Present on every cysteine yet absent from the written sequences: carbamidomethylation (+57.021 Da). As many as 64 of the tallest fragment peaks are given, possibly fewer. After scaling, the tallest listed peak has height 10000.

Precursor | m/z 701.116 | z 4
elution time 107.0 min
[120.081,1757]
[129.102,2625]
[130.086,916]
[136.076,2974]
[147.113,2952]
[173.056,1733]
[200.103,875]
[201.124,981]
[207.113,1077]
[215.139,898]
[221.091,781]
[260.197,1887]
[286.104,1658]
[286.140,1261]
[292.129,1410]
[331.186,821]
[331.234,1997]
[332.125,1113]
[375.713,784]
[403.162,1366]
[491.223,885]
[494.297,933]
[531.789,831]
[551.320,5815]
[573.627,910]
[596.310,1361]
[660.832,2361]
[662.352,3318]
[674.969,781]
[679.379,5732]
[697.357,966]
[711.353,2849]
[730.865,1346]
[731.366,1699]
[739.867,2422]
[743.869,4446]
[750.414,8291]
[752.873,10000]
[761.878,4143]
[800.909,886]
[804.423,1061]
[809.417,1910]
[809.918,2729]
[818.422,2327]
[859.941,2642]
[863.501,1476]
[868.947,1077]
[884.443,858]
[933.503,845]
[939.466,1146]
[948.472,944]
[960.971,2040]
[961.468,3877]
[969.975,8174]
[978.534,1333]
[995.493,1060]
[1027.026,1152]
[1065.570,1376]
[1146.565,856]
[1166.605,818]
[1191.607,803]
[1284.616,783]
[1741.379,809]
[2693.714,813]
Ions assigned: y1 +K at 147.113; y2 +L at 260.197; y3 +A at 331.234; y4 +Y at 494.297; y5 +G at 551.320; y6 +Q at 679.379; y7 +A at 750.414; y7^2+ at 375.713; y8 +L at 863.501; y9 +D at 978.534; y11 +TS at 1166.605; b1 +(+43.01)-E at 173.056; b2 +I at 286.140; b8^2+ at 531.789; b9 +E at 1191.607; b9^2+ at 596.310; b10^2+ +E at 660.832; b11^2+ +T at 711.353; b12^2+ +T at 761.878; b13^2+ +L at 818.422; b14^2+ +T at 868.947; b16^2+ +SD at 969.975; y1-H2O at 129.102; y1-NH3 at 130.086; y6-NH3 at 662.352; b12-H2O^2+ at 752.873; b13-H2O^2+ at 809.417; b14-H2O^2+ at 859.941; b16-H2O^2+ at 960.971; b16-NH3^2+ at 961.468; int(AQ) at 200.103; int(TL) at 215.139; int(GY) at 221.091; int(GYA) at 292.129; imm. Y at 136.076; b13-H2O^2+ isotope at 809.918
Suggested sequence: (+43.01)-EIEQLHRLEETTLTSDLAQGYALK, 0.90
Explained intensity: 73%
Backbone bonds with an ion: 18 of 23
Protein match: Protein purity of essence (LOC113494523, A0A7E5VK81)
Location: 4288-4311
Protein's organism: Trichoplusia ni

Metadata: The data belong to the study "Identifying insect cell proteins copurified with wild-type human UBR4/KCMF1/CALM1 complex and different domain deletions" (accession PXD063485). Species: Trichoplusia ni. The sample: strain: High Five cells; material: purified recombinant human UBR4/KCMF1/CALM1 complex with copurified insect proteins; extract: HisTrap affinity and size-exclusion purification. Digest: trypsin. Acquired on Orbitrap Exploris 480 with HCD.